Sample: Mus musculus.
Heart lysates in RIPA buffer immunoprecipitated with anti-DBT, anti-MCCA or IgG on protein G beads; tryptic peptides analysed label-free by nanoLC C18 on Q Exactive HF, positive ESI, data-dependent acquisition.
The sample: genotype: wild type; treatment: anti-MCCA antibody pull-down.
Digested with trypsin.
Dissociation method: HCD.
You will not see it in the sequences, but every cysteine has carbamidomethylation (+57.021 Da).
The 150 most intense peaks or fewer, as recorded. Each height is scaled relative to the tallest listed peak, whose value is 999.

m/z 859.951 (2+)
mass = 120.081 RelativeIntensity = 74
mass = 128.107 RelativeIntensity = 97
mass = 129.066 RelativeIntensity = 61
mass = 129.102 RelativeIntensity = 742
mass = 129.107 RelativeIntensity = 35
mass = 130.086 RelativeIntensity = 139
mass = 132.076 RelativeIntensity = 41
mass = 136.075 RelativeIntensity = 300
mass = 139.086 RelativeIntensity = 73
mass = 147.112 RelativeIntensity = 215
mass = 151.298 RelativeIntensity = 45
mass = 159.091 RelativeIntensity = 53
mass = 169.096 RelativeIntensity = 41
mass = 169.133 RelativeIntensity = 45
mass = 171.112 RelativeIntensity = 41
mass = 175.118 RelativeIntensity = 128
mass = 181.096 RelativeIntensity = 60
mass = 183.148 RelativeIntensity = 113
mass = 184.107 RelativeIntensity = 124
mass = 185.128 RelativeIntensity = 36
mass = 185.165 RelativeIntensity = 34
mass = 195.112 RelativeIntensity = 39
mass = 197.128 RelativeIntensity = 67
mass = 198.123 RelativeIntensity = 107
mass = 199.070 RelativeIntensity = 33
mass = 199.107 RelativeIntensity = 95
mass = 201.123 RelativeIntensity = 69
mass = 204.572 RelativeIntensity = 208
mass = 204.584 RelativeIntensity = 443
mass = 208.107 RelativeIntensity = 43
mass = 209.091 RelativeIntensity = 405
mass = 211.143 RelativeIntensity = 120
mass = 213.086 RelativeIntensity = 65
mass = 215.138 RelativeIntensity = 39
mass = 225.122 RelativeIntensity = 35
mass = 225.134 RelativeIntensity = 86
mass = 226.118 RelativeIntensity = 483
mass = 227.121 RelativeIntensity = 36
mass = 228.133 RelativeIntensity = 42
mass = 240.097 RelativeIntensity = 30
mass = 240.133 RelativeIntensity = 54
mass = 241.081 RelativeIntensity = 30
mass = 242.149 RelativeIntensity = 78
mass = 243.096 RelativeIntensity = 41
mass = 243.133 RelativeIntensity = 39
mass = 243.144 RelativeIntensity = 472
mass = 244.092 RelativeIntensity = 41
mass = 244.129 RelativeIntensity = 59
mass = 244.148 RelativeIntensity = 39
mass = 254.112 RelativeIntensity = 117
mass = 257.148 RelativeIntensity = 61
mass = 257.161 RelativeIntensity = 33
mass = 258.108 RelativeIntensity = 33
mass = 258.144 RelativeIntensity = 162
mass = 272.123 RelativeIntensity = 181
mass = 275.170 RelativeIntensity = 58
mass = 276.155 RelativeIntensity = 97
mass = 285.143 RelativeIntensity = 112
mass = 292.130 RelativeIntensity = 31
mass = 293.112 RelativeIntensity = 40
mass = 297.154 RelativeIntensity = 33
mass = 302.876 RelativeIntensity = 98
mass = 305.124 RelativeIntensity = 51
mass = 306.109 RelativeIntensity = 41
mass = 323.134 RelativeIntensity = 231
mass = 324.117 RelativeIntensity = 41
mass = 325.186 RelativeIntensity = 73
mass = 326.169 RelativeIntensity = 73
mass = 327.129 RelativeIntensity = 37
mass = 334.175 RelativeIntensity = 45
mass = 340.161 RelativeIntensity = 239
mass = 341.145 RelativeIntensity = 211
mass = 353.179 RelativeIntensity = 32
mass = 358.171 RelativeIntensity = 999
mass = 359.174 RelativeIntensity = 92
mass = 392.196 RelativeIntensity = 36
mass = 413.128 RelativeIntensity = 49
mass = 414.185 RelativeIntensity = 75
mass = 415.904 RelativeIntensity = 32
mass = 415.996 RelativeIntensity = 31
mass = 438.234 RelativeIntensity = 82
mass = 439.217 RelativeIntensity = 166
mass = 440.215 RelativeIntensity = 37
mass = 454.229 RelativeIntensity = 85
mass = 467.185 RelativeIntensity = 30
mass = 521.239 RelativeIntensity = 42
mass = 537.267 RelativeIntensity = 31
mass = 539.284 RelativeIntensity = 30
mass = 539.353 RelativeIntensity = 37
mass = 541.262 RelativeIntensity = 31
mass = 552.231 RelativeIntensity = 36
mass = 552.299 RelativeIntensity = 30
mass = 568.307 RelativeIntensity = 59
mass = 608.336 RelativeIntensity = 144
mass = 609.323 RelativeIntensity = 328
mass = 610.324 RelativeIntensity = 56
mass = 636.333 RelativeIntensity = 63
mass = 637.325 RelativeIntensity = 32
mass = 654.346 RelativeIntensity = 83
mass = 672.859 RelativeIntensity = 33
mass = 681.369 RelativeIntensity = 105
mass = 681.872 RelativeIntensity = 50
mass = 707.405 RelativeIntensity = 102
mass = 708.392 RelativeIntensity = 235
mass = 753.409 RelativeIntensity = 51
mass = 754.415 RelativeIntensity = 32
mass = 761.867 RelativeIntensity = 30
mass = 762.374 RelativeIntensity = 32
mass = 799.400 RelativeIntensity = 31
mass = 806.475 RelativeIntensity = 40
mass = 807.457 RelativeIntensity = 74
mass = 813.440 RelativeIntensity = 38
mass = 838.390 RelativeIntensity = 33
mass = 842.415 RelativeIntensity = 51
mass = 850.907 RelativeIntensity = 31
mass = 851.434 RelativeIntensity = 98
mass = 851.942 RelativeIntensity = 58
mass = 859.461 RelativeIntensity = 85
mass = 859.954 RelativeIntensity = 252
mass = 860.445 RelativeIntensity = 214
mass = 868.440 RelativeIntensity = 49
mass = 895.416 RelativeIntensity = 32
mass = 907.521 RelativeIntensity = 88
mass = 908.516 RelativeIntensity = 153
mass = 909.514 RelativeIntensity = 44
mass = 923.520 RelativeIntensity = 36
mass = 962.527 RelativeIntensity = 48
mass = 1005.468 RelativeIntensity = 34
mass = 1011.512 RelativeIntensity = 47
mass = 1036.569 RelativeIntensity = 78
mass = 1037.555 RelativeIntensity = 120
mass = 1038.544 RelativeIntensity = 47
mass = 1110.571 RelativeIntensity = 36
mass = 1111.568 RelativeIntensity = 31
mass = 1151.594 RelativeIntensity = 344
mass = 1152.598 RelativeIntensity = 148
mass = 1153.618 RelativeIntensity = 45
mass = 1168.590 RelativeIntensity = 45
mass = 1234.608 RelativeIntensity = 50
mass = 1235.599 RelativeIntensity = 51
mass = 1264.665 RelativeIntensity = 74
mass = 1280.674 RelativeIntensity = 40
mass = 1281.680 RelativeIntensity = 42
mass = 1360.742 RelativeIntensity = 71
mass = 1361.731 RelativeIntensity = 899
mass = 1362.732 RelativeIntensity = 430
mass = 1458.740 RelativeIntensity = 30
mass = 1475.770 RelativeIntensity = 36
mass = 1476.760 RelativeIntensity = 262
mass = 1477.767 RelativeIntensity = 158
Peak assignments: 147.11 (y1 +K) | 276.16 (y2 +Q(deam)) | 439.22 (y3 +Y) | 552.30 (y4 +L) | 609.32 (y5 +G) | 708.39 (y6 +V) | 807.46 (y7 +V) | 908.52 (y8 +T) | 1037.56 (y9 +E) | 1151.59 (y10 +N) | 1264.67 (y11 +L) | 1361.73 (y12 +P) | 681.37 (y12++) | 1476.76 (y13 +D) | 243.14 (b2 +NK) | 358.17 (b3 +D) | 568.31 (b5 +PL) | 1011.51 (b9) | 1110.57 (b10 +V) | 1280.67 (b12 +GL) | 129.10 (y1-H2O) | 130.09 (y1-NH3) | 258.14 (y2-H2O) | 672.86 (y12-NH3++) | 1458.74 (y13-H2O) | 225.13 (b2-H2O) | 226.12 (b2-NH3) | 340.16 (b3-H2O) | 341.15 (b3-NH3) | 895.42 (b8-NH3) | 851.43 (parent-NH3++) | 859.95 (parent++) | 171.11 (int. GL) | 183.15 (int. PL-CO) | 201.12 (int. TV) | 211.14 (int. PL) | 213.09 (int. DP) | 228.13 (int. LN) | 244.09 (int. NE) | 244.13 (int. KD) | 293.11 (int. YQ(deam)) | 325.19 (int. PLN) | 326.17 (int. DPL) | 334.18 (int. GLY) | 440.22 (int. DPLN) | 454.23 (int. PLNE) | 654.35 (int. PLNETV) | 136.08 (immonium Y) | 227.12 (b2-NH3 M+1) | 244.15 (b2 M+1) | 359.17 (b3 M+1) | 610.32 (y5 M+1) | 681.87 (y12++ M+1) | 851.94 (parent-NH3++ M+1) | 909.51 (y8 M+1) | 1111.57 (b10 M+1) | 1152.60 (y10 M+1) | 1281.68 (b12 M+1) | 1362.73 (y12 M+1) | 1477.77 (y13 M+1)
Best hit: NKDPLNETVVGLYQ(deam)K
ID confidence: strong, 95%
Chemical formula: C76H123N19O26; Monoisotopic mass: 1717.8887 Da; Intensity explained: 61%; Cleavages seen: 13 of 14; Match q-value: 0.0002